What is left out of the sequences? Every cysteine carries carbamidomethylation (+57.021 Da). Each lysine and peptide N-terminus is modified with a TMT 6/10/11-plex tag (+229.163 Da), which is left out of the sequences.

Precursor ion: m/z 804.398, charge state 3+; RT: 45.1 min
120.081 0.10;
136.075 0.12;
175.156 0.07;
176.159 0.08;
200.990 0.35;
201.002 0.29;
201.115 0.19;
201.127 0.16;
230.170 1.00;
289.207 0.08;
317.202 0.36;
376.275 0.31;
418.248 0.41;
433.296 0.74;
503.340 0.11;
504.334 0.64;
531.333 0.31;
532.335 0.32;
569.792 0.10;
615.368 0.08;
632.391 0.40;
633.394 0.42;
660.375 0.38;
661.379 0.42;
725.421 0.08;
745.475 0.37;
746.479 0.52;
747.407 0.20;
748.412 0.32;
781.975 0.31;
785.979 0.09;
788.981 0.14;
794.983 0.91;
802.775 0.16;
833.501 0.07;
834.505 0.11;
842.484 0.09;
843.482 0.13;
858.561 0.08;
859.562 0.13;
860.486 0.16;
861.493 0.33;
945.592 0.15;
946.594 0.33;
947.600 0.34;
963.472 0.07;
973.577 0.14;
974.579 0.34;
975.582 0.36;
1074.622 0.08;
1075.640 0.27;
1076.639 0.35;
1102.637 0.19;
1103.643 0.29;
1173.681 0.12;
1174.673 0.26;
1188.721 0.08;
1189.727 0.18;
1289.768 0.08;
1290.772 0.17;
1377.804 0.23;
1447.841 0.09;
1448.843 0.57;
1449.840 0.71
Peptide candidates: {"NFGVDSNFYPLGSCTM[+15.9949]K": "about even", "SVSTSGYSYMHWYQQK isolated at M+1": "less likely"}
Fragment matches (best match):
* 120.081 = immonium F
* 136.075 = immonium Y
* 230.170 = whole tag
* 376.275 = y1
* 569.792 = y8^2
* 963.472 = b7
Looks chimeric with: STIESILQAGK, 2+, precursor 802.99. Ions: b2 418.248, y2 433.296, y3 504.334, b3 531.333, y4 632.391, b4 660.375, y5 745.475, b5 747.407, y6 858.561, y7 945.592, b7 973.577

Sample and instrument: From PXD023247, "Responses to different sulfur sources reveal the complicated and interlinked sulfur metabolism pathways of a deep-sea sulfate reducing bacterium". This one is from Oceanidesulfovibrio marinus. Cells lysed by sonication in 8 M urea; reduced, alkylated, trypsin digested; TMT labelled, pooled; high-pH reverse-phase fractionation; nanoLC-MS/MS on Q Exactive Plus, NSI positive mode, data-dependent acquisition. Sample details: run type: fraction series; strain: CS1; material: cells. The proteins underwent trypsin digestion. The instrument was Q Exactive Plus, and the fragmentation method was HCD.